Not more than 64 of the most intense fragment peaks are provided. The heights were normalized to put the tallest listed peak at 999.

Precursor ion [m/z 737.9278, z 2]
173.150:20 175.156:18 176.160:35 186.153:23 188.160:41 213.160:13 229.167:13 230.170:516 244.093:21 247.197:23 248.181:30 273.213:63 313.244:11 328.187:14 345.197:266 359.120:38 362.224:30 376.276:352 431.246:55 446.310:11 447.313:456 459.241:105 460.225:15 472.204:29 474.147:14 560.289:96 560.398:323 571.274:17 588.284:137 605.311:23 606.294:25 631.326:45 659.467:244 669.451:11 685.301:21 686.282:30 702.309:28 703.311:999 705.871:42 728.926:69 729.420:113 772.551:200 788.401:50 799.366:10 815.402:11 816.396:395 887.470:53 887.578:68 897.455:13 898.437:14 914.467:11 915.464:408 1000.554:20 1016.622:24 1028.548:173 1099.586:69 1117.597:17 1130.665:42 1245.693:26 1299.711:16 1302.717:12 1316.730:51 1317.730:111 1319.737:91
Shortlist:
1) (tmt)-DNEDIVIAK(tmt) - 0.99
Formula: C59[13C]8H113N13[15N]2O21
Calculated mass: 1473.8445 Da
Mass error: -2.3 ppm
Backbone bonds with an ion: 8 of 8
Protein match: Protein disulfide-isomerase (Pdi, P54399)
Location: 416-424
Species: Drosophila melanogaster
Measured neutral mass: 1473.841 Da
Residues whose order the peaks leave open: none
Fragment ions: 213.160 int(IV), 230.170 whole tag, 244.093 int(NE), 328.187 int(DIV), 345.197 b1, 359.120 int(NED), 376.276 y1, 431.246 a2, 447.313 y2, 459.241 b2, 472.204 int(NEDI), 560.289 a3, 560.398 y3, 588.284 b3, 659.467 y4, 685.301 b4-H2O, 686.282 b4-NH3, 703.311 b4, 728.926 prec-H2O²⁺, 729.420 prec-NH3²⁺, 772.551 y5, 788.401 a5, 799.366 b5-NH3, 816.396 b5, 887.470 a6, 887.578 y6, 897.455 b6-H2O, 898.437 b6-NH3, 915.464 b6, 1000.554 a7, 1016.622 y7, 1028.548 b7, 1099.586 b8, 1130.665 y8

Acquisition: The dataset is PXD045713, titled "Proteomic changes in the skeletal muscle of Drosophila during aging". organism=Drosophila melanogaster. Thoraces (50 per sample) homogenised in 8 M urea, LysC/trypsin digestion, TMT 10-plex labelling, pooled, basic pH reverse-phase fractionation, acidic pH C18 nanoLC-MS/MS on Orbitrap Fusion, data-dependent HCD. Sample conditions: run type: fraction series; strain: w1118; material: thorax (skeletal muscle), male; mixed conditions: age 1 week and 8 weeks; fraction: 3. Digested with trypsin. The measurements used Orbitrap Fusion as the mass spectrometer and HCD for fragmentation.